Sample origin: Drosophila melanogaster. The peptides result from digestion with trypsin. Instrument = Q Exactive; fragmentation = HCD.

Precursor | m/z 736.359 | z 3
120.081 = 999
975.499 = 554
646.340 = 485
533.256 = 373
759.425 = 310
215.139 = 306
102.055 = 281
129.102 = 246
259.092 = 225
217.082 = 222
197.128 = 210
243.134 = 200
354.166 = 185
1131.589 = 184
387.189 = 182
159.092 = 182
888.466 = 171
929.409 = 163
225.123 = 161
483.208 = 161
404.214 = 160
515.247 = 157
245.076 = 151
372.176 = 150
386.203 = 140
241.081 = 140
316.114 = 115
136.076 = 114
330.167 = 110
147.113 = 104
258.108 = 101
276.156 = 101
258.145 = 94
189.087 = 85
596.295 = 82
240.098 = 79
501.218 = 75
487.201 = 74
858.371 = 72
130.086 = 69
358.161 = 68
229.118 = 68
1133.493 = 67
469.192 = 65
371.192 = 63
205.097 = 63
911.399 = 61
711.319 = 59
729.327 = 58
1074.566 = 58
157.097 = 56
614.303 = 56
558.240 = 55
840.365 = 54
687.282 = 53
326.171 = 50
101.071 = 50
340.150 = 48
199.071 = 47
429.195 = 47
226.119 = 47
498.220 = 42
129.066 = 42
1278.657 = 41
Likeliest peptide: ELEELDEAFGVSEILEQEK (confidence 99%)
Modifications: none; Molecular formula: C96H151N21O38; Calculated monoisotopic mass: 2206.0529 Da; Explained intensity: 91%; Cleavages seen: 17 of 18; Precursor neutral mass: 2206.055 Da; Residues the ladder does not order: E1-L2
Assignments:
  101.071 imm Q
  102.055 a1
  120.081 imm F
  129.102 y1-H2O
  130.086 y1-NH3
  147.113 y1
  157.097 internal-GV
  189.087 internal-SE-CO
  199.071 internal-SE-H2O
  205.097 internal-FG
  215.139 a2
  217.082 internal-SE
  225.123 b2-H2O
  229.118 internal-LD
  240.098 internal-EQ-H2O
  241.081 internal-EE-H2O
  243.134 b2
  245.076 internal-DE
  258.108 internal-EQ
  258.145 y2-H2O
  259.092 internal-EE
  276.156 y2
  316.114 internal-DEA
  330.167 internal-SEI
  340.150 internal-ELD-H2O
  354.166 b3-H2O
  358.161 internal-ELD
  371.192 internal-LEQ
  372.176 b3
  386.203 y3-H2O
  387.189 y3-NH3
  404.214 y3
  429.195 internal-LDEA
  483.208 b4-H2O
  487.201 internal-EELD
  501.218 b4
  515.247 y4-H2O
  533.256 y4
  596.295 b5-H2O
  614.303 b5
  646.340 y5
  711.319 b6-H2O
  729.327 b6
  759.425 y6
  840.365 b7-H2O
  858.371 b7
  888.466 y7
  911.399 b8-H2O
  929.409 b8
  975.499 y8
  1074.566 y9
  1131.589 y10
  1133.493 b10
  1278.657 y11